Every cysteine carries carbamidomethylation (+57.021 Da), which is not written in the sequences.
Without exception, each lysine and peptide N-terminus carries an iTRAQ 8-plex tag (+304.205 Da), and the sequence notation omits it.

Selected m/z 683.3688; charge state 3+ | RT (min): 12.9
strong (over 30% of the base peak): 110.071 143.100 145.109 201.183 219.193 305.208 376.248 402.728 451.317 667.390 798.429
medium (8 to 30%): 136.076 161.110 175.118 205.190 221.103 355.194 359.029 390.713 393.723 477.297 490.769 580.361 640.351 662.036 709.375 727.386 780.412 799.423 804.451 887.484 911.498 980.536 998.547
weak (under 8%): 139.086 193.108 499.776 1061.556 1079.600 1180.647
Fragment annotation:
110.071 imm H
136.076 imm Y
376.248 b_1
393.723 y_4-H2O++
402.728 y_4++
451.317 y_1
477.297 b_2
580.361 y_2
640.351 b_3
662.036 prec-CH4SO+++
667.390 y_3
709.375 b_4-H2O
727.386 b_4
780.412 b_5-H2O
798.429 b_5
804.451 y_4
887.484 y_5-CH4SO
911.498 b_6
980.536 b_7-H2O
998.547 b_7
1079.600 b_8-H2O
1180.647 b_9-CH4SO
Candidate: ATYSALSVM(ox)HSEK - secure
Formula: C75[13C]14H146N22[15N]2O28S
Monoisotopic mass: 2047.0870 Da
Bonds covered: 11 of 12
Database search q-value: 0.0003
From protein: Beta globin (Q8JH87)
Precursor neutral mass: 2047.085 Da
Residues the ladder does not order: V8-M9

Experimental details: Enzymatic digestion was performed using trypsin. MS/MS acquired on Q Exactive.